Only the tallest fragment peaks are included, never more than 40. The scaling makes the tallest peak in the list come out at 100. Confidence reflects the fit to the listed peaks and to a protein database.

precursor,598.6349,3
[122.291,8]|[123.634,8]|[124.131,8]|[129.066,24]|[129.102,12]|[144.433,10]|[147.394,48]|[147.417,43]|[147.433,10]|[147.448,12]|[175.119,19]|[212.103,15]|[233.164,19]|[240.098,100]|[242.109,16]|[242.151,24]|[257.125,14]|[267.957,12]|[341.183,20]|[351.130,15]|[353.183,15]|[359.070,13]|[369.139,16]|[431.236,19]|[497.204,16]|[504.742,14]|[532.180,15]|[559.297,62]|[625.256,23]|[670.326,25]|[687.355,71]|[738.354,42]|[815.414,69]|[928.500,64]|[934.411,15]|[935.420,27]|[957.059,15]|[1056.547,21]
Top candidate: [Gln->pyro-Glu]-QQEQQIQLQQQQQR
Posterior probability: 99%
Runners-up: none
Modifications: cyclisation to pyroglutamate on the N-terminus
Chemical formula: C73H120N26O27
Mass error: +0.7 ppm
Bonds covered: 11 of 13
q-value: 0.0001
Neutral mass: 1792.883 Da
Order taken from the database: Q1-Q2
Fragment assignments:
175.119 y1
212.103 a2
240.098 b2
242.151 internal-QI
257.125 internal-QQ
351.130 b3-18
369.139 b3
431.236 y3
497.204 b4
559.297 y4
625.256 b5
670.326 y5-17
687.355 y5
738.354 b6
815.414 y6
928.500 y7
1056.547 y8

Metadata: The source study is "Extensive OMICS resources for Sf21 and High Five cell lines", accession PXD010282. Species in the dataset: Spodoptera frugiperda and Trichoplusia ni. Experimental condition: strain: High Five; material: cells; extract: tryptic peptides, high pH reversed-phase prefractionated; method: MaxQuant Andromeda peak list, HCD FTMS. Proteins were digested with trypsin. Fragment m/z values are singly charged equivalents where a charge could be assigned, and as recorded otherwise.